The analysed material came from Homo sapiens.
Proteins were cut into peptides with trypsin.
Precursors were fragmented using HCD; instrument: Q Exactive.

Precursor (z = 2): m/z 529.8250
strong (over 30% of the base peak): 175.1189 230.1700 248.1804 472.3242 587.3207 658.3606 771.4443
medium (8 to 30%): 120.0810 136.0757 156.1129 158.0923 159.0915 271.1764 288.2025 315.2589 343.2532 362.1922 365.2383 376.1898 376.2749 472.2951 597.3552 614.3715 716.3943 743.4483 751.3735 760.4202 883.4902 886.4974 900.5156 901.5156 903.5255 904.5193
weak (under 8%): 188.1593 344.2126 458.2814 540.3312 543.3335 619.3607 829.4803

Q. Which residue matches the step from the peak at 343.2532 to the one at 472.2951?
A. Gap: 129.0419 | Match: glutamate (E) | Residue mass: 129.0426

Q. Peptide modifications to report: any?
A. Yes. To report: a TMT 6/10/11-plex tag on the N-terminus.

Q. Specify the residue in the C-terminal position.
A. Arginine, written R.

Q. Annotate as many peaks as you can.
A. 175.1189 -> y1, 288.2025 -> y2, 472.3242 -> y4, 716.3943 -> y6, 343.2532 -> b1, 472.2951 -> b2, 587.3207 -> b3, 658.3606 -> b4, 771.4443 -> b5, 158.0923 -> y1-NH3, 271.1764 -> y2-NH3, 315.2589 -> a1, 743.4483 -> a5, 230.1700 -> tag ion

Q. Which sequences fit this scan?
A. (+229.16)-LEDALLR (0.98)

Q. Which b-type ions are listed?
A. b1, b2, b3, b4 and b5.

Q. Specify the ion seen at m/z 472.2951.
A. The signal at m/z 472.2951 corresponds to b2, namely the first 2 residues (LE), charge 1+.

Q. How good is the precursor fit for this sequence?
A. Expected m/z 529.8240; deviation +1.9 ppm.

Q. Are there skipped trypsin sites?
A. No.